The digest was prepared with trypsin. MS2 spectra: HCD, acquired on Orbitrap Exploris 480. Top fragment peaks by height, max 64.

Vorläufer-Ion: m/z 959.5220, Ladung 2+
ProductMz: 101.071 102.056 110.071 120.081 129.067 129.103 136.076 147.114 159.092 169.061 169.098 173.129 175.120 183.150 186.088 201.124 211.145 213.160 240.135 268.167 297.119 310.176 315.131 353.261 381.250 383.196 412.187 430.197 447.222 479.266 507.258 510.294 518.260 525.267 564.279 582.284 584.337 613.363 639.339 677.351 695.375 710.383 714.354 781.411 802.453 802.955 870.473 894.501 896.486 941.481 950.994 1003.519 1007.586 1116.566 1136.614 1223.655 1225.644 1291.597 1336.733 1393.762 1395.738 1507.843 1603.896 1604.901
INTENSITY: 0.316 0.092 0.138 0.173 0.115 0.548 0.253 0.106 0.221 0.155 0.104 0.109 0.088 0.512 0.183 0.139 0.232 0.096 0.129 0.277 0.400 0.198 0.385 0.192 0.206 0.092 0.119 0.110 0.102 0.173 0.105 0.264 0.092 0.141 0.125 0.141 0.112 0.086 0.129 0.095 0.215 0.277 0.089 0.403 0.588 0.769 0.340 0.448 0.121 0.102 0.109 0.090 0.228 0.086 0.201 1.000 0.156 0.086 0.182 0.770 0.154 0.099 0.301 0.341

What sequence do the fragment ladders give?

The precursor's neutral mass is 1917.029 Da, given m/z 959.5220 and charge 2+.

y series, C-terminal residue first, counted from water plus a proton (19.018):
y1 147.114: +128.096 = K
y2 310.176: +163.062 = Y
y4 510.294: +200.118 = perhaps L/I + S, or T + V (order unknown)
y5 639.339: +129.045 = E
y6 710.383: +71.044 = A
y7 781.411: +71.028 = A
y8 894.501: +113.090 = L/I
y9 1007.586: +113.085 = L/I
y10 1136.614: +129.028 = E
y11 1223.655: +87.041 = S
y12 1336.733: +113.078 = L/I
y13 1393.762: +57.029 = G
y15 1603.896: +210.134 = perhaps L/I + P (order unknown)
Gap between the last y ion and the whole peptide (MH+): 314.14 = perhaps Q + W (order unknown)

From the N-terminus, the b series, with one proton (1.007) as its origin:
b 315.131: +314.124 = perhaps Q + W (order unknown)
b 412.187: +97.056 = P
b 525.267: +113.080 = L/I
b 582.284: +57.017 = G
b 695.375: +113.091 = L/I

Together the steps give <gap 314.124>PLGLSELLAAE<gap 200.118>YK, with each open stretch written as its mass. Read L as L or I.

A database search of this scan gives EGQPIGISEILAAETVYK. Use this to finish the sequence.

314.124 = EGQ (calculated 314.123)
200.118 = TV (calculated 200.116)
Peptide mass: 1917.010 Da (calculated).

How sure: 90%
Annotated peaks: 101.071: Q immonium, 102.056: a1, 129.103: y1-18, 136.076: Y immonium, 147.114: y1, 169.061: b2-18, 173.129: int(IS-28), 183.150: int(PI-28), 186.088: int(GQ), 201.124: int(IS), 211.145: int(PI), 268.167: int(PIG), 297.119: b3-18, 310.176: y2, 315.131: b3, 381.250: int(PIGI), 412.187: b4, 507.258: b5-18, 510.294: y4, 525.267: b5, 564.279: b6-18, 582.284: b6, 639.339: y5, 677.351: b7-18, 695.375: b7, 710.383: y6, 781.411: y7, 802.453: y15^2, 802.955: y15^2 M+1, 894.501: y8, 950.994: p-17^2, 1007.586: y9, 1136.614: y10, 1223.655: y11, 1336.733: y12, 1393.762: y13, 1603.896: y15, 1604.901: y15 M+1